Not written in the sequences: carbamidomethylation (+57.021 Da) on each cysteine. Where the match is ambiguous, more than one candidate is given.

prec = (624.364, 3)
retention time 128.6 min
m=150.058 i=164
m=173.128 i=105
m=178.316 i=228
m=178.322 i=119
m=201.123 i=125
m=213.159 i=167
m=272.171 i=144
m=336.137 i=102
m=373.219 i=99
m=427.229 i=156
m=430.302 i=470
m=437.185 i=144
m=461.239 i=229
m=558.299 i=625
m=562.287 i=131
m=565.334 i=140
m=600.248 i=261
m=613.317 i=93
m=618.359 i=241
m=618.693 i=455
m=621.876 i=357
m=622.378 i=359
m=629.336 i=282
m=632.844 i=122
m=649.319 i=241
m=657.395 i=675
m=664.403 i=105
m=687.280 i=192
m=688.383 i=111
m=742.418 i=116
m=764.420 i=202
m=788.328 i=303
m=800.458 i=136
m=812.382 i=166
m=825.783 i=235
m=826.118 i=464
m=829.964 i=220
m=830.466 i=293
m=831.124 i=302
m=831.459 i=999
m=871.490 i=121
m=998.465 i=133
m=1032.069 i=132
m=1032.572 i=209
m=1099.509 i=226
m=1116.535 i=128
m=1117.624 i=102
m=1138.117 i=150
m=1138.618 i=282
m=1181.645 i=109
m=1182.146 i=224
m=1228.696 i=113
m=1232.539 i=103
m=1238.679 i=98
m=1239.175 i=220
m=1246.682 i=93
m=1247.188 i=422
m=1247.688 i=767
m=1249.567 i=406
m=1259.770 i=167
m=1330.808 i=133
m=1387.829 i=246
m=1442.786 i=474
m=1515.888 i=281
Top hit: IVVTSFNGVVLLAGQTPR
Probability correct: 99%
Calculated monoisotopic mass: 1870.0676 Da
Bond coverage: 10 of 17
Neutral mass: 1870.070 Da
Ions assigned: 558.299: y5, 1442.786: z14, 430.302: c4, 618.693: precursor-NH3³⁺, 830.466: y16²⁺ M+1, 629.336: y6, 1515.888: c15, 1387.829: c14, 618.359: precursor-H2O³⁺, 829.964: y16²⁺, 213.159: b2, 1259.770: c12, 272.171: y2, 1330.808: c13, 871.490: z17²⁺, 742.418: y7, 664.403: c6, 373.219: y3, 613.317: z6

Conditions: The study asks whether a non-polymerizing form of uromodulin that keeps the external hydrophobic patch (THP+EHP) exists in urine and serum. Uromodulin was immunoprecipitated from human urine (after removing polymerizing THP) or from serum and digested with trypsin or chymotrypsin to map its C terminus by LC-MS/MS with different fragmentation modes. Conditions of this sample: organism: Homo sapiens; method: Orbitrap Fusion Lumos, trypsin digest, EThcD. The digesting enzyme was trypsin. The experiment used EThcD for fragmentation.